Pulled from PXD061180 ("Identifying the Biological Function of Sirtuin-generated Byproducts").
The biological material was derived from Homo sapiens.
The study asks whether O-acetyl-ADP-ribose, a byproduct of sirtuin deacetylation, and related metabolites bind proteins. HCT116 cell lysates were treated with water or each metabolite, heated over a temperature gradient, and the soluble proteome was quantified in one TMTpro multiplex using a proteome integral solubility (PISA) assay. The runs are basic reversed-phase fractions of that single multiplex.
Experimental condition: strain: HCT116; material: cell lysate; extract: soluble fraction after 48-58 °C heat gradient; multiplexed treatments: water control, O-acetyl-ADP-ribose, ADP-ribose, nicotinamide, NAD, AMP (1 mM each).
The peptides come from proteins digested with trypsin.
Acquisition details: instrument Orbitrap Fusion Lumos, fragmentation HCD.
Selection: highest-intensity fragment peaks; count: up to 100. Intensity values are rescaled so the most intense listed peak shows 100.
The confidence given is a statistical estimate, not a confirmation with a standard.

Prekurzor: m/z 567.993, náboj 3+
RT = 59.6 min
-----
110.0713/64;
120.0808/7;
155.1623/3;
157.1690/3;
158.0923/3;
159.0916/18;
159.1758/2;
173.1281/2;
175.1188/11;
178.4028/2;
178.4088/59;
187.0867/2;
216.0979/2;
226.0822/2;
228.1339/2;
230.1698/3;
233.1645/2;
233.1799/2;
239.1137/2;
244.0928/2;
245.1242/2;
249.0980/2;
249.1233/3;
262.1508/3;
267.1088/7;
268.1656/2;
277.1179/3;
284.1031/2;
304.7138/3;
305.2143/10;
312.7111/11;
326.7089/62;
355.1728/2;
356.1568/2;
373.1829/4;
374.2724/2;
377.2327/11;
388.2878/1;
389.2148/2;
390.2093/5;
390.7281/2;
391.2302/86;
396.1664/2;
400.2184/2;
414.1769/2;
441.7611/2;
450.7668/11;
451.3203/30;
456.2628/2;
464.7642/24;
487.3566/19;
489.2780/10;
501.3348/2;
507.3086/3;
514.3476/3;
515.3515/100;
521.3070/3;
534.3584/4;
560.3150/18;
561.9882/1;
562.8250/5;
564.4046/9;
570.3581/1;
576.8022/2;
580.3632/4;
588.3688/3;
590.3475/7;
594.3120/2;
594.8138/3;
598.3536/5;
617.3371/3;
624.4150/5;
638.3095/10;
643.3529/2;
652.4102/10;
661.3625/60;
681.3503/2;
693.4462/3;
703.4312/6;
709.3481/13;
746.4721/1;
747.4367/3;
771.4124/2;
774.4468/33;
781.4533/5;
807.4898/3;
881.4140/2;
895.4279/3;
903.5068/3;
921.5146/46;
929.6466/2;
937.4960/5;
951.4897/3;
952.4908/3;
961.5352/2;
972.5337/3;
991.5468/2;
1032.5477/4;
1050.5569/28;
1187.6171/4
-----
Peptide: [TMTpro]-PLHEFITAVQSR 0.99
Modified residues: a TMTpro tag on the N-terminus
Elemental formula: C71[13C]7H125N19[15N]2O21
Monoisotopic mass: 1700.9534 Da
Explained intensity: 69%
Observed mass: 1700.957 Da
Order taken from the database: P1-L2
Fragment matches: 110.07: imm H, 120.08: imm F, 158.09: y1-NH3, 175.12: y1, 216.10: internal-QS, 228.13: internal-VQ, 239.11: internal-HE-CO, 245.12: y2-NH3, 249.10: internal-HE-H2O, 249.12: internal-EF-CO, 262.15: y2, 267.11: internal-HE, 277.12: internal-EF, 305.21: whole tag, 326.71: b3++, 373.18: y3-NH3, 374.27: a1, 390.21: y3, 391.23: b4++, 396.17: internal-HEF-H2O, 400.22: internal-TAVQ, 414.18: internal-HEF, 464.76: b5++, 487.36: a2, 489.28: y4, 515.35: b2, 521.31: b6++, 560.32: y5, 561.99: precursor-H2O+++, 562.83: b7-H2O++, 594.31: y10++, 594.81: y10++ isotope, 624.42: a3, 643.35: y6-H2O, 652.41: b3, 661.36: y6, 774.45: y7, 781.45: b4, 903.51: y8-H2O, 921.51: y8, 1032.55: y9-H2O, 1050.56: y9, 1187.62: y10